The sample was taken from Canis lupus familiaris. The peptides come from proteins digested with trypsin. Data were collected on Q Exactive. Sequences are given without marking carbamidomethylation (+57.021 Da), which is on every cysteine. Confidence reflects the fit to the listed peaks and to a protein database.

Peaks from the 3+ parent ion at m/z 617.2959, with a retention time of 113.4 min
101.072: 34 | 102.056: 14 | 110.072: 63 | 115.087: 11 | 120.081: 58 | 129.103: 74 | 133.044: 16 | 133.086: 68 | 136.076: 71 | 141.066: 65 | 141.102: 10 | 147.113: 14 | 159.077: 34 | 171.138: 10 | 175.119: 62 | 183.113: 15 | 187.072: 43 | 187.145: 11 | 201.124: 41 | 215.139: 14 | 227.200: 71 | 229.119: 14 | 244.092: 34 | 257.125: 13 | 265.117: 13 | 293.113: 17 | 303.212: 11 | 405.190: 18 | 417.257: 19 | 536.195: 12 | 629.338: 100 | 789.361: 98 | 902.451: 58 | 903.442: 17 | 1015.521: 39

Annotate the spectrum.
101.07 immonium Q, 102.06 immonium E, 133.04 immonium C(cam), 136.08 immonium Y, 159.08 a2, 175.12 y1, 187.07 b2, 201.12 internal-DL-CO, 229.12 internal-DL, 244.09 internal-DQ, 265.12 internal-YE-CO, 293.11 internal-YE, 303.21 y2, 417.26 y3, 536.20 internal-DQYE, 629.34 y5, 789.36 y6, 902.45 y7, 1015.52 y8

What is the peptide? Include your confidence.
#1 ADLDQYELLCPDNKR [99%]

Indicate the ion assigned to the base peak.
Identity of m/z 629.338: y5 - the last 5 residues (PDNKR), charge 1+.

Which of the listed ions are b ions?
b2.

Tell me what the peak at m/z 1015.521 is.
The ion y8 gives the peak at m/z 1015.521; it corresponds to the last 8 residues (LLCPDNKR), charge 1+.

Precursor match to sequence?
Taking 617.2965 as the calculated m/z, the error equals -0.9 ppm.